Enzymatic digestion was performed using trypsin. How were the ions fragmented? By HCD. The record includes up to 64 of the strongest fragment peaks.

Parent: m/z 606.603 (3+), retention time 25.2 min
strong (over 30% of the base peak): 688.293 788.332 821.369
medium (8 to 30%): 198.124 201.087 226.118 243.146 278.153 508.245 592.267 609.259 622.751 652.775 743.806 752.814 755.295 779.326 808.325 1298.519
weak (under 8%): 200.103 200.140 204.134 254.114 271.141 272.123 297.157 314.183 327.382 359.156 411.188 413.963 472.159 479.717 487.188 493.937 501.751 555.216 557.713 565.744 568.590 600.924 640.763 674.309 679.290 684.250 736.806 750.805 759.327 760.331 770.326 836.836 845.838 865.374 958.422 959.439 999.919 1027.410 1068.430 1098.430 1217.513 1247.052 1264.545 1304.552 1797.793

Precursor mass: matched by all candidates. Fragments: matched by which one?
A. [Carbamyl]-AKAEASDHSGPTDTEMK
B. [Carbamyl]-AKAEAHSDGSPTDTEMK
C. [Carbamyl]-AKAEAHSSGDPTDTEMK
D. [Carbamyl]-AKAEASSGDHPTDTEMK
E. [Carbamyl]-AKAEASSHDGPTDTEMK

(D)
Counting the matched b and y ions gives 13 for A, 11 for B, 11 for C, 16 for D and 14 for E.

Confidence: 95%
Fragment assignments: 278.15 y2 | 508.25 y4 | 821.37 y7 | 411.19 y7²⁺ | 958.42 y8 | 479.72 y8²⁺ | 565.74 y10²⁺ | 1217.51 y11 | 609.26 y11²⁺ | 1304.55 y12 | 652.78 y12²⁺ | 688.29 y13²⁺ | 752.81 y14²⁺ | 788.33 y15²⁺ | 568.59 y16³⁺ | 243.15 b2 | 314.18 b3 | 679.29 y13-H2O²⁺ | 743.81 y14-H2O²⁺ | 779.33 y15-H2O²⁺ | 226.12 b2-NH3 | 297.16 b3-NH3 | 600.92 prec-NH3³⁺ | 200.14 internal KA | 201.09 internal AE | 254.11 internal AEA-H2O | 272.12 internal AEA | 359.16 internal AEAS